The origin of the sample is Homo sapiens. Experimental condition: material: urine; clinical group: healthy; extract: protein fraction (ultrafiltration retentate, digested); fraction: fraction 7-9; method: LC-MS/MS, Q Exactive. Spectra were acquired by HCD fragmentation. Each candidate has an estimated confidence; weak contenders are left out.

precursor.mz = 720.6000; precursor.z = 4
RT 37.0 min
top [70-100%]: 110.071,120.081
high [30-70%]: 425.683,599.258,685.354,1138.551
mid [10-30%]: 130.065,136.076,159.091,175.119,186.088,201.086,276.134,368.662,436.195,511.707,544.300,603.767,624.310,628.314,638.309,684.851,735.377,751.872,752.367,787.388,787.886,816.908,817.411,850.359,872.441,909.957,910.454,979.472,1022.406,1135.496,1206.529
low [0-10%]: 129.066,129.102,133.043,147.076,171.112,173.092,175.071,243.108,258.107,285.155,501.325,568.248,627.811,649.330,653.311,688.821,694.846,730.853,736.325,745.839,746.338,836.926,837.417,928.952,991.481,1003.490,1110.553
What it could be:
#1 SSTSPDRIFFHLNAVALGDGGHYTC(cam)R picked at isotope +1 (highly likely)
Calculated monoisotopic mass: 2877.3617 Da; Intensity explained: 65%; Backbone bonds with an ion: 15 of 25; Protein: Alpha-1B-glycoprotein (A1BG, P04217); Position in protein: 255-280; Protein's organism: Homo sapiens
Ion assignments:
  175.12 y(1)
  436.20 y(3)
  599.26 y(4)
  736.33 y(5)
  368.66 y(5)++
  850.36 y(7)
  425.68 y(7)++
  1022.41 y(9)
  511.71 y(9)++
  1135.50 y(10)
  568.25 y(10)++
  1206.53 y(11)
  603.77 y(11)++
  688.82 y(13)++
  745.84 y(14)++
  175.07 b(2)
  991.48 b(9)
  1138.55 b(10)
  638.31 b(11)++
  694.85 b(12)++
  751.87 b(13)++
  787.39 b(14)++
  836.93 b(15)++
  872.44 b(16)++
  258.11 b(3)-H2O
  147.08 a(2)
  1110.55 a(10)
  171.11 int AV
  186.09 int NA
  285.16 int NAV
  110.07 immonium H
  120.08 immonium F
  133.04 immonium C(cam)
  136.08 immonium Y
  746.34 y(14)++ isotope
  752.37 b(13)++ isotope
  787.89 b(14)++ isotope